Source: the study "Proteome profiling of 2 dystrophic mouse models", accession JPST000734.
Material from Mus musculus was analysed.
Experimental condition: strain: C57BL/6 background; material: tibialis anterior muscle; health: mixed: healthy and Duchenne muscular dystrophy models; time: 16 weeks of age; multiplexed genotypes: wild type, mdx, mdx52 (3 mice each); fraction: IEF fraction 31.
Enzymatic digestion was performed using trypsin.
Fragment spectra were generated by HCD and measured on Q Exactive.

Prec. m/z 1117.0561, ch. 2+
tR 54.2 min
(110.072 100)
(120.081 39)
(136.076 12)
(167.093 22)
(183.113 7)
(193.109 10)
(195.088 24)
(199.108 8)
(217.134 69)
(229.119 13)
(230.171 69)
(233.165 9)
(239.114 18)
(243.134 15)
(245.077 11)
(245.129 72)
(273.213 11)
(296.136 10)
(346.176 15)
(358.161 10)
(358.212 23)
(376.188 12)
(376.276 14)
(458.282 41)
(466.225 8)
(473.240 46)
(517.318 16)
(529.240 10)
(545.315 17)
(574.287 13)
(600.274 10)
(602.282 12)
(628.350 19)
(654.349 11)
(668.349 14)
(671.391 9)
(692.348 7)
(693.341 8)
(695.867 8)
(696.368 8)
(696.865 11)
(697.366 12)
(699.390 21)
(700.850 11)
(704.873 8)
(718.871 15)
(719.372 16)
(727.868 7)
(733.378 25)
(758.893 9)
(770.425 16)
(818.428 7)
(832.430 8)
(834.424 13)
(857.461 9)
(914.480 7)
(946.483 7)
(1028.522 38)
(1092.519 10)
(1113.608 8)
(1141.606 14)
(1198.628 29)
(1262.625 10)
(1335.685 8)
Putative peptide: [+229.1629]-K[+100.0160]SM[+15.9949]AASGNLGHTPFLDEL (prob. 40%)
Precursor neutral mass: 2232.098 Da
Annotation:
110.07	imm(H)
120.08	imm(F)
230.17	whole tag
243.13	y2-H2O
296.14	internal-GHT
346.18	internal-TPF
358.16	y3-H2O
358.21	internal-PFL
376.19	internal-FLD
458.28	b1
473.24	internal-PFLD
517.32	a2
545.32	b2
602.28	internal-PFLDE
628.35	b3-CH4SO
692.35	b3
699.39	b4-CH4SO
733.38	y6
770.43	b5-CH4SO
834.42	b5
857.46	b6-CH4SO
914.48	b7-CH4SO
1028.52	b8-CH4SO
1092.52	b8
1141.61	b9-CH4SO
1198.63	b10-CH4SO
1262.63	b10
1335.69	b11-CH4SO